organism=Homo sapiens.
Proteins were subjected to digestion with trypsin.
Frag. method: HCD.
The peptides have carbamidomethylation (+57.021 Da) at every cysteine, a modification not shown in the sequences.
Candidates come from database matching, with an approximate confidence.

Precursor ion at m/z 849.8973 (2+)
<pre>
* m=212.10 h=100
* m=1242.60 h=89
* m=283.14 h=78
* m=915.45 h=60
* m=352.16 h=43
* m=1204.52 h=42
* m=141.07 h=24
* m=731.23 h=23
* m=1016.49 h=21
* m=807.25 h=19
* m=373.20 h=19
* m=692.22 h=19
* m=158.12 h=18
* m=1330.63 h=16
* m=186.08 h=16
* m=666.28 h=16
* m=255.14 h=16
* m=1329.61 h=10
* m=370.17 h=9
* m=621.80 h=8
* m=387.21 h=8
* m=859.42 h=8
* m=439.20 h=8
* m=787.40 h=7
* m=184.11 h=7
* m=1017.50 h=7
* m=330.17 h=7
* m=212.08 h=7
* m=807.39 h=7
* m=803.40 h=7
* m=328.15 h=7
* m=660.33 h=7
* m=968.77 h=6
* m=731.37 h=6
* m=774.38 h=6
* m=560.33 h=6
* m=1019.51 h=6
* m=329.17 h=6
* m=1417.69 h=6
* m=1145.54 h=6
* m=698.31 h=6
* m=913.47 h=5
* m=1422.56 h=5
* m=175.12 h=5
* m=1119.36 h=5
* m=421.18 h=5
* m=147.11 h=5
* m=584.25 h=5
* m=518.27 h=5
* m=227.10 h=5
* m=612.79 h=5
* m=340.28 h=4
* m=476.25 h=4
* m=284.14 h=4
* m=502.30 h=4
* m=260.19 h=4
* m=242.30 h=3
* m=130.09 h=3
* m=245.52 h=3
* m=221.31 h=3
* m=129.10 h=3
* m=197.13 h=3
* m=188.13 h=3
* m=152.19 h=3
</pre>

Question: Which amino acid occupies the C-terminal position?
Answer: K, that is, lysine.

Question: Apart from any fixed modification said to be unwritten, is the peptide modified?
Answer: Yes, as follows: carbamylation on the N-terminus.

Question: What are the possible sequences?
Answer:
* [+43.0058]-PAASSPETPSAGQQEAK: 99%

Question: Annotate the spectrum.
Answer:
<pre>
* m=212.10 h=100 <b2>
* m=1242.60 h=89 <y12>
* m=283.14 h=78 <b3>
* m=915.45 h=60 <y9>
* m=352.16 h=43 <b4-H2O>
* m=1204.52 h=42 <n/a>
* m=141.07 h=24 <b1>
* m=731.23 h=23 <n/a>
* m=1016.49 h=21 <n/a>
* m=807.25 h=19 <n/a>
* m=373.20 h=19 <n/a>
* m=692.22 h=19 <n/a>
* m=158.12 h=18 <n/a>
* m=1330.63 h=16 <n/a>
* m=186.08 h=16 <n/a>
* m=666.28 h=16 <n/a>
* m=255.14 h=16 <a3>
* m=1329.61 h=10 <n/a>
* m=370.17 h=9 <b4>
* m=621.80 h=8 <y12++>
* m=387.21 h=8 <n/a>
* m=859.42 h=8 <n/a>
* m=439.20 h=8 <b5-H2O>
* m=787.40 h=7 <n/a>
* m=184.11 h=7 <a2>
* m=1017.50 h=7 <n/a>
* m=330.17 h=7 <n/a>
* m=212.08 h=7 <n/a>
* m=807.39 h=7 <n/a>
* m=803.40 h=7 <n/a>
* m=328.15 h=7 <n/a>
* m=660.33 h=7 <y6>
* m=968.77 h=6 <n/a>
* m=731.37 h=6 <y7>
* m=774.38 h=6 <n/a>
* m=560.33 h=6 <n/a>
* m=1019.51 h=6 <n/a>
* m=329.17 h=6 <n/a>
* m=1417.69 h=6 <n/a>
* m=1145.54 h=6 <y11>
* m=698.31 h=6 <n/a>
* m=913.47 h=5 <n/a>
* m=1422.56 h=5 <n/a>
* m=175.12 h=5 <n/a>
* m=1119.36 h=5 <n/a>
* m=421.18 h=5 <n/a>
* m=147.11 h=5 <y1>
* m=584.25 h=5 <n/a>
* m=518.27 h=5 <n/a>
* m=227.10 h=5 <int. PE>
* m=612.79 h=5 <n/a>
* m=340.28 h=4 <n/a>
* m=476.25 h=4 <n/a>
* m=284.14 h=4 <n/a>
* m=502.30 h=4 <n/a>
* m=260.19 h=4 <n/a>
* m=242.30 h=3 <n/a>
* m=130.09 h=3 <y1-NH3>
* m=245.52 h=3 <n/a>
* m=221.31 h=3 <n/a>
* m=129.10 h=3 <y1-H2O>
* m=197.13 h=3 <n/a>
* m=188.13 h=3 <n/a>
* m=152.19 h=3 <n/a>
</pre>

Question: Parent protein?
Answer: Inner centromere protein (INCENP, Q9NQS7), residues 417 to 433.

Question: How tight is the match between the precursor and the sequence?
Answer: Taking 849.9001 as the calculated m/z, the error equals -3.3 ppm.